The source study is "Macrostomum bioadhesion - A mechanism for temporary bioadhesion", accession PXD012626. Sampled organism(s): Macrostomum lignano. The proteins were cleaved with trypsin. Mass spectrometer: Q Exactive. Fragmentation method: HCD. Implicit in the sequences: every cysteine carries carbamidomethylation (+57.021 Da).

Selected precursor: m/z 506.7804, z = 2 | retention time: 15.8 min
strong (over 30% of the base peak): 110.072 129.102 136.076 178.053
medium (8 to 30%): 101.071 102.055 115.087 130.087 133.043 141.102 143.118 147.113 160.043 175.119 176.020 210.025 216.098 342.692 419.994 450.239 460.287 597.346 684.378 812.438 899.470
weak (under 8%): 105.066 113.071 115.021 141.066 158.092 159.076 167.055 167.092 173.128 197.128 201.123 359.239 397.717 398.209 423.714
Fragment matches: y1+ (175.119); y3+ (359.239); y4+ (460.287); y5+ (597.346); y6+ (684.378); y6++ (342.692); y7+ (812.438); y8+ (899.470); y8++ (450.239); b2+ (201.123); y1-NH3+ (158.092); y7-H2O++ (397.717); a2+ (173.128); imm(Q) (101.071); imm(H) (110.072)
Top candidate: ISQSHTIAR
Reliability: confident
Chemical formula: C42H73N15O14; Calculated mass: 1011.5461 Da; Intensity explained: 36%; Cleavages seen: 7 of 8; Observed mass: 1011.546 Da; Order not shown by the fragments: I7-A8